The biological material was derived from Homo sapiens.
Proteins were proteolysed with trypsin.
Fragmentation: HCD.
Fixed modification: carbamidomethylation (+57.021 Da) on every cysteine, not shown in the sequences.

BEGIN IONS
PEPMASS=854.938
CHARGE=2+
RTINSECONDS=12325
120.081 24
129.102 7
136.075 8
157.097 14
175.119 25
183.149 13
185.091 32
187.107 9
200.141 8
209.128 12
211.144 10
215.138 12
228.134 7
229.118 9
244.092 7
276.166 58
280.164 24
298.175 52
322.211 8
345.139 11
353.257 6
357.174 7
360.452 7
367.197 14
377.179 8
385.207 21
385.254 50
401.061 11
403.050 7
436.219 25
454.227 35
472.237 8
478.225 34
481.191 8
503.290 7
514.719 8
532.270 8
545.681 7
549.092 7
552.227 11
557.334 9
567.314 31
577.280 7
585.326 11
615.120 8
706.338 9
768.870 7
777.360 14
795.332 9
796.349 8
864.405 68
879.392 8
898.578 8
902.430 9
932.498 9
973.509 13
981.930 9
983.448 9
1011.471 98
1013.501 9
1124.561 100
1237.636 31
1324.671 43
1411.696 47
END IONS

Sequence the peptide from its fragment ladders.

Taking the precursor at m/z 854.938 with its charge of 2+, we get a neutral mass of 1707.861 Da.

The y ions, taken from the C-terminus, build up from water plus a proton (19.018):
y1 175.119: +156.101 = R
y2 276.166: +101.047 = T
y4 478.225: +202.059 = a mass that would fit A + M, or D + S
y6 706.338: +228.113 = a mass that would fit D + L/I, or E + V, or M + P
y8 864.405: +158.067 = a mass that would fit A + S, or G + T
y9 1011.471: +147.066 = F
y10 1124.561: +113.090 = L/I
y11 1237.636: +113.075 = L/I
y12 1324.671: +87.035 = S
y13 1411.696: +87.025 = S
Step from the last y ion to MH+: 297.17 = residues left unassigned

b series | from N-terminus | start H+ (1.007):
b2 185.091: +184.084 = a mass that would fit P + S
b3 298.175: +113.084 = L/I
b4 385.207: +87.032 = S
b5 472.237: +87.030 = S
b6 585.326: +113.089 = L/I
b(n) 932.498: +347.172 = residues left unassigned

Joining the ladders at b 932.498 and y 864.405: 87.03 = S
Joining the ladders at b 932.498 and y 706.338: 71.04 = A

The steps fix <184.084>LSSLLFSA<228.113><202.059>TR, where a mass stands for residues that they leave open. Mass does not tell L from I, so L stands for either.

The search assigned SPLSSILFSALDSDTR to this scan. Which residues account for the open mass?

SP weighs 184.085, for the gap of 184.084.
LD weighs 228.111, for the gap of 228.113.
SD weighs 202.059, for the gap of 202.059.
Total: 1707.868 Da calculated, 1707.861 Da from the precursor.

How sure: 0.99
Annotation: 120.081 -> imm. F; 157.097 -> a2; 175.119 -> y1; 183.149 -> int. PL-28; 185.091 -> b2; 211.144 -> int. PL; 229.118 -> int. LD; 276.166 -> y2; 280.164 -> b3-18; 298.175 -> b3; 367.197 -> b4-18; 385.207 -> b4; 454.227 -> b5-18; 472.237 -> b5; 478.225 -> y4; 567.314 -> b6-18; 585.326 -> b6; 706.338 -> y6; 864.405 -> y8; 932.498 -> b9; 1011.471 -> y9; 1124.561 -> y10; 1237.636 -> y11; 1324.671 -> y12; 1411.696 -> y13